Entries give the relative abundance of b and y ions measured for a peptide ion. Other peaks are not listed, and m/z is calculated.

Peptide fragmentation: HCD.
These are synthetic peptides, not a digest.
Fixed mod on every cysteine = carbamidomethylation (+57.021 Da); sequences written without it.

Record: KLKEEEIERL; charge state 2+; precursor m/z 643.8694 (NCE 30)
132.10 9 y1+
242.19 14 b2+
578.32 21 b9++
1045.55 100 y8+
1158.64 35 y9+

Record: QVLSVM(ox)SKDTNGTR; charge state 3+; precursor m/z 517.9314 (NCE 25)
175.12 6 y1+
228.13 12 b2+
333.19 4 y3+
396.20 4 y7++
439.72 7 y8++
447.23 6 y4+
513.24 43 y9++
548.28 6 y5+
562.77 30 y10++
606.29 100 y11++
662.83 95 y12++
712.36 5 y13++
878.43 2 y8+

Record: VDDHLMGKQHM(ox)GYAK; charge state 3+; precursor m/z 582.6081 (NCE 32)
147.11 100 y1+
215.10 27 b2+
218.15 35 y2+
330.13 11 b3+
361.67 24 y6++
381.21 6 y3+
438.23 59 y4+
448.72 6 b8++
467.19 68 b4+
512.75 9 b9++
518.26 41 y9++
580.27 83 b5+
581.28 44 b10++
583.78 59 y10++
585.27 39 y5+
640.32 89 y11++
708.85 34 y12++
711.31 34 b6+
722.33 46 y6+
764.84 23 b13++
766.36 39 y13++
800.36 22 b14++
823.87 62 y14++
850.39 11 y7+
896.43 14 b8+
1035.50 8 y9+

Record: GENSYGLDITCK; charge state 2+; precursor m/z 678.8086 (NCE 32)
147.11 7 y1+
187.07 34 b2+
301.11 10 b3+
307.14 37 y2+
388.15 11 b4+
408.19 56 y3+
485.24 2 y8++
521.28 22 y4+
551.21 2 b5+
608.23 1 b6+
636.30 34 y5+
721.32 1 b7+
749.39 16 y6+
806.41 100 y7+
836.34 1 b8+
949.43 1 b9+
969.47 41 y8+
1056.50 21 y9+
1170.55 8 y10+

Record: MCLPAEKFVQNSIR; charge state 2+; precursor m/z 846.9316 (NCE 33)
175.12 9 y1+
288.20 2 y2+
292.08 62 b2+
375.24 3 y3+
405.16 12 b3+
489.28 5 y4+
496.29 3 y8++
596.33 5 y10++
617.34 13 y5+
644.85 67 y11++
701.40 17 y12++
716.40 16 y6+
781.41 5 y13++
863.47 29 y7+
977.46 3 b8+
991.57 21 y8+
1120.61 15 y9+
1191.65 12 y10+
1288.70 100 y11+
1401.78 12 y12+

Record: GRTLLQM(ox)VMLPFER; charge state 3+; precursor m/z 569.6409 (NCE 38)
158.09 4 b3++
175.12 35 y1+
214.13 2 b2+
226.12 3 y3++
271.18 6 b5++
274.64 14 y4++
304.16 5 y2+
315.18 3 b3+
335.21 13 b6++
408.72 18 b7++
428.26 15 b4+
451.23 13 y3+
458.26 3 b8++
541.35 38 b5+
548.28 100 y4+
661.37 45 y5+
669.40 52 b6+
792.41 69 y6+
816.44 25 b7+
891.48 26 y7+
915.51 11 b8+
1038.51 2 y8+
1046.55 6 b9+

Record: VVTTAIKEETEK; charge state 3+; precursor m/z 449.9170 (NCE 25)
147.11 2 y1+
199.14 12 b2+
276.16 1 y2+
300.19 1 b3+
318.15 1 y5++
377.20 1 y3+
382.20 1 y6++
438.74 1 y7++
472.28 1 b5+
474.26 7 y8++
506.25 2 y4+
524.78 9 y9++
575.30 100 y10++
601.32 1 b11++
624.84 32 y11++
635.29 3 y5+
763.38 4 y6+
876.47 2 y7+
947.50 3 y8+
1048.55 1 y9+
1149.60 1 y10+

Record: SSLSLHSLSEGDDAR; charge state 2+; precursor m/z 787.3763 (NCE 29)
175.07 4 b2+
175.12 8 y1+
246.16 75 y2+
288.16 6 b3+
361.18 18 y3+
375.19 14 b4+
476.21 1 y4+
488.27 4 b5+
533.23 15 y5+
543.74 62 y10++
600.29 15 y11++
625.33 26 b6+
643.80 22 y12++
662.27 9 y6+
700.34 18 y13++
712.36 19 b7+
743.86 5 y14++
749.31 38 y7+
825.45 11 b8+
862.39 32 y8+
912.48 4 b9+
949.42 100 y9+
1041.52 5 b10+
1086.48 77 y10+
1199.57 10 y11+
1213.57 5 b12+
1286.60 13 y12+
1328.60 25 b13+
1399.63 2 b14+